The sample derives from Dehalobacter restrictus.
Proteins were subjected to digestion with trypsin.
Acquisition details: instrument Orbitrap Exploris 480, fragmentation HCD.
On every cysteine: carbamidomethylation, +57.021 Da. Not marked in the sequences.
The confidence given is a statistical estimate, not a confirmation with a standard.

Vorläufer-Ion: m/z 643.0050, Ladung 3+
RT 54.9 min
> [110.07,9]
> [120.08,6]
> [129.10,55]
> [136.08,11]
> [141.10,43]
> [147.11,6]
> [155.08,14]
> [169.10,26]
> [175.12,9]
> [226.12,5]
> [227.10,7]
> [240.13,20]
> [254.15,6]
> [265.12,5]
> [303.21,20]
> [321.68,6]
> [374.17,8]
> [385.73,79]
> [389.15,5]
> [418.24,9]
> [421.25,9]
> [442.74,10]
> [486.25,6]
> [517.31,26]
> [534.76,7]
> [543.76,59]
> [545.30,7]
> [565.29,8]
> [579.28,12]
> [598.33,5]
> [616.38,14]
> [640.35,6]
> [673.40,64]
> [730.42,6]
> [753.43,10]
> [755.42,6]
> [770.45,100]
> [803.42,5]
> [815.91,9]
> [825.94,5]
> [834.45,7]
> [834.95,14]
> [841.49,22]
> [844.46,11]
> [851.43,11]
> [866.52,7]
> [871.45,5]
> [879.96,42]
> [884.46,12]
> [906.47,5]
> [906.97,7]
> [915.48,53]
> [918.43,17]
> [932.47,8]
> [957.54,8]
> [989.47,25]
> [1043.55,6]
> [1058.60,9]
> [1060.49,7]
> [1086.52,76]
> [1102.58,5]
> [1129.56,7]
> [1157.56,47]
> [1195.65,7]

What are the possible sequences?
- PAGYRPIESDAPGVVDRK (99%)

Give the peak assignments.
[(147.11, "y1"), (303.21, "y2"), (418.24, "y3"), (517.31, "y4"), (616.38, "y5"), (673.40, "y6"), (770.45, "y7"), (385.73, "y7^2+"), (841.49, "y8"), (421.25, "y8^2+"), (1043.55, "y10"), (879.96, "y16^2+"), (915.48, "y17^2+"), (169.10, "b2"), (226.12, "b3"), (755.42, "b7"), (884.46, "b8"), (442.74, "b8^2+"), (486.25, "b9^2+"), (1086.52, "b10"), (543.76, "b10^2+"), (1157.56, "b11"), (579.28, "b11^2+"), (129.10, "y1-18"), (753.43, "y7-17"), (871.45, "y16-17^2+"), (906.47, "y17-18^2+"), (906.97, "y17-17^2+"), (534.76, "b10-18^2+"), (141.10, "a2"), (1129.56, "a11"), (155.08, "internal PG"), (254.15, "internal PGV"), (136.08, "imm. Y")]

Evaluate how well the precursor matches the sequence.
Calculated m/z: 643.0059; error: -1.4 ppm.

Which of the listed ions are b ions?
b2, b3, b7, b8, b9, b10 and b11.

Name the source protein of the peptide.
ATP synthase subunit alpha (atpA, A0A857DK31), residues 123 to 140.

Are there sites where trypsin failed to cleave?
No cut occurred after R17, so the count is 1.